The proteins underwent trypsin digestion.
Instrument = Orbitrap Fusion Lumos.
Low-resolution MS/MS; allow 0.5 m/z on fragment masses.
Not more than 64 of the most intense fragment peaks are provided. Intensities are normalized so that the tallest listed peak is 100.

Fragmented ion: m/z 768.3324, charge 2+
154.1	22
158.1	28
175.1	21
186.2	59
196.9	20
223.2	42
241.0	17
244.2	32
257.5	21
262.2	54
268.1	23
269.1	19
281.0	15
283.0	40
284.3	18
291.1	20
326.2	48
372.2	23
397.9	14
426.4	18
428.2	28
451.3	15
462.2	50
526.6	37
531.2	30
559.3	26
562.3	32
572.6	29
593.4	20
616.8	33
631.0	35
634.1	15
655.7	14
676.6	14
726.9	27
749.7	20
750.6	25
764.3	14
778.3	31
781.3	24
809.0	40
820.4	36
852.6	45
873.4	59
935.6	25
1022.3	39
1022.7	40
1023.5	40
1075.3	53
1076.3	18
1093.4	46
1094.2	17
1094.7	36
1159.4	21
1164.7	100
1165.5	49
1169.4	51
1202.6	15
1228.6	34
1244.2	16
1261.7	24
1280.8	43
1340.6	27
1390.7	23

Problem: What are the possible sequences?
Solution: NAADAASDGSDVEASR (near certain, 99%)

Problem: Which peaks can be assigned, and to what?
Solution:
  1164.7 y12
  186.2 b2
  262.2 y2
  462.2 y4
  1165.5 y12 M+1
  1093.4 y11
  1022.7 y10
  820.4 y8
  158.1 a2 or y1-NH3
  935.6 y9
  372.2 b4
  175.1 y1
  426.4 b5-NH3
  1094.2 y11 M+1
  676.6 y6

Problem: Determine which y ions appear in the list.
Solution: y1, y2, y4, y6, y8, y9, y10, y11 and y12.

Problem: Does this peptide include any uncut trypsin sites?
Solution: No site was missed.

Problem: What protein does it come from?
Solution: PROP1-like PPR domain-containing protein (CHLRE_06g298300v5, A0A2K3DQS0), residues 967 to 982.

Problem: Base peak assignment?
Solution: m/z 1164.7 is y12: the last 12 residues (AASDGSDVEASR), charge 1+.